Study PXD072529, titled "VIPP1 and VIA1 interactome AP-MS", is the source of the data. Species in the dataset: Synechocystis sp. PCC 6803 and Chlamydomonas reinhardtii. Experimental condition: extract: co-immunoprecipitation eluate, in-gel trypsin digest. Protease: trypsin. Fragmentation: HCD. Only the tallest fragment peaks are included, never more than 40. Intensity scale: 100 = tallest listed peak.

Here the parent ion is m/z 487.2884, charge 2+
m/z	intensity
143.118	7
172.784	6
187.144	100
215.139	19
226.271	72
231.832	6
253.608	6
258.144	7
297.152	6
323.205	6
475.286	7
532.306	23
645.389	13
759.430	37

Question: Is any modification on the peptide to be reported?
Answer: No reportable modification.

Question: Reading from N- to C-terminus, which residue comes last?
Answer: Lysine, written K.

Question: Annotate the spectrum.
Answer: [(475.286, "y4"), (532.306, "y5 +G"), (645.389, "y6 +L"), (323.205, "y6++"), (759.430, "y7 +N"), (215.139, "b2 +TL"), (258.144, "y2-NH3"), (187.144, "a2")]

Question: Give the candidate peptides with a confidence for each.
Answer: TLNLGSLQK
Confidence in the match: high, 99%

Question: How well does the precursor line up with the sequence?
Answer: The calculated m/z is 487.2875, so the error is +1.9 ppm.

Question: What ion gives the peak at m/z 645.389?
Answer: The peak at m/z 645.389 belongs to y6, i.e. the last 6 residues (LGSLQK), charge 1+.

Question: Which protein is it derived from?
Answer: Bacterial surface antigen (D15) domain-containing protein (CHLRE_09g388097v5, A0A2K3DDY0, Chlamydomonas reinhardtii), residues 176 to 184.

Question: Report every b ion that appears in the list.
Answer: b2.